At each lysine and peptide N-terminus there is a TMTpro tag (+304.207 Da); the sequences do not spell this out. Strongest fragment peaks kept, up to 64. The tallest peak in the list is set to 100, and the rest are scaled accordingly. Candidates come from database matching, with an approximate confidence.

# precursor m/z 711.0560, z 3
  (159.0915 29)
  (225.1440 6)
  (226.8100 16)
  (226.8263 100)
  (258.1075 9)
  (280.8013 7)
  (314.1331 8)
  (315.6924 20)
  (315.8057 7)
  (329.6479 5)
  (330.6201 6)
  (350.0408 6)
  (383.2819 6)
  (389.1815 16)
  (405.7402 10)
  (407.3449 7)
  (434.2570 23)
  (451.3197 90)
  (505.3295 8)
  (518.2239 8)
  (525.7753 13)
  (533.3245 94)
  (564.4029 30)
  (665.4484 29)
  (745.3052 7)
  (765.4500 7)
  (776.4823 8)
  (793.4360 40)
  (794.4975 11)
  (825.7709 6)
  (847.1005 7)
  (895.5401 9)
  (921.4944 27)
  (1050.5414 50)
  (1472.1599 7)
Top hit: EVPYQEWTETIK
Confidence in the match: firm, 99%
Mass error: -1.5 ppm
Matched intensity: 67%
Bonds covered: 10 of 11
Taxon: Bdellovibrio bacteriovorus
Measured neutral mass: 2130.146 Da
Matched peaks: 451.3197 [y1], 564.4029 [y2], 665.4484 [y3], 794.4975 [y4], 895.5401 [y5], 434.2570 [b1], 533.3245 [b2], 793.4360 [b4], 921.4944 [b5], 1050.5414 [b6], 776.4823 [y4-H2O], 505.3295 [a2], 765.4500 [a4], 258.1075 [int(QE)], 389.1815 [int(PYQ)], 518.2239 [int(PYQE)], 159.0915 [imm. W]

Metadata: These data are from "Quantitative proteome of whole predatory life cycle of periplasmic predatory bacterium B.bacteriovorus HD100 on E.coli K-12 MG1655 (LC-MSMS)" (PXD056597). This one is from Bdellovibrio bacteriovorus HD100. Sample details: strain: HD100 and K-12 MG1655; material: cell pellet; genotype: wild type; medium: Ca/HEPES buffer. The protease used was trypsin. Mass spectrometer used: Orbitrap Fusion Lumos.